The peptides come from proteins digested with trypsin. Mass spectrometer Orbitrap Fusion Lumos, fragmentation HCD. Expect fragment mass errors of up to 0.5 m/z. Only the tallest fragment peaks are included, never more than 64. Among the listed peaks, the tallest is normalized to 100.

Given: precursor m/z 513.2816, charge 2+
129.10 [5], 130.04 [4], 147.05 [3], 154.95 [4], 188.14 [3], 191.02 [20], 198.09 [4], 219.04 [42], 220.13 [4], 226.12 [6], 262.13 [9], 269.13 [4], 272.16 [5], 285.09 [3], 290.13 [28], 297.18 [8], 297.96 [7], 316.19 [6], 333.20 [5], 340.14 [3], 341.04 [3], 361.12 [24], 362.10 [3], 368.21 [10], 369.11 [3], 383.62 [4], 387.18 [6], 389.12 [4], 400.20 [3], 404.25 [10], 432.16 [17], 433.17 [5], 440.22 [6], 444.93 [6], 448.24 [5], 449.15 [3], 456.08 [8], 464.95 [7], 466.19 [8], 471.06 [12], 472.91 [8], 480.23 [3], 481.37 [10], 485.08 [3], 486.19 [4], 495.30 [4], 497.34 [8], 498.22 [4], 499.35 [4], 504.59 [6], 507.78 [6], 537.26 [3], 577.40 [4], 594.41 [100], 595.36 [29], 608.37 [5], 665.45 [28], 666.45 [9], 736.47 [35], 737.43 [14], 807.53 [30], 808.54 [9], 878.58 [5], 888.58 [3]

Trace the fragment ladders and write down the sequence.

From precursor m/z 513.2816 and charge 2+, the neutral mass comes to 1024.549 Da.

From the C-terminus, the y series, with water plus one proton (19.018) as its origin:
y1 147.05: +128.03 = K/Q
y3 400.20: +253.15 = maybe P + R; order not shown
y4 497.34: +97.14 = P
y5 594.41: +97.07 = P
y6 665.45: +71.04 = A
y7 736.47: +71.02 = A
y8 807.53: +71.06 = A
y9 878.58: +71.05 = A
From the final y ion to the whole peptide (MH+): 146.98 = possibly F, or M(+15.99)

Reading from the N-terminal end, the b series starts at a proton (1.007):
b2 219.04: +218.03 = maybe A + F, or A + M(+15.99), or C + D, or M + S; order not shown
b3 290.13: +71.09 = A
b4 361.12: +70.99 = A
b5 432.16: +71.04 = A

These singly charged ions give only part of the sequence: [gap 146.98]AAAAPP[gap 253.15](K/Q).

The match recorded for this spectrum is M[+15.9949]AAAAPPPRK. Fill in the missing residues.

- M[+15.9949]: calculated 147.035, observed 146.98
- PR: calculated 253.154, observed 253.15
The whole peptide comes to 1024.549 Da, against 1024.549 measured.

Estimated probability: 0.99
Explained peaks:
m/z 129.10: y1-H2O
m/z 147.05: y1
m/z 191.02: a2
m/z 219.04: b2
m/z 262.13: a3
m/z 272.16: b3-H2O
m/z 290.13: b3
m/z 361.12: b4
m/z 362.10: b4 iso1
m/z 400.20: y3
m/z 404.25: y8++ or a5
m/z 432.16: b5
m/z 433.17: b5 iso1
m/z 497.34: y4
m/z 577.40: y5-NH3
m/z 594.41: y5
m/z 595.36: y5 iso1
m/z 608.37: b7-H2O
m/z 665.45: y6
m/z 666.45: y6 iso1
m/z 736.47: y7
m/z 737.43: y7 iso1
m/z 807.53: y8
m/z 808.54: y8 iso1
m/z 878.58: y9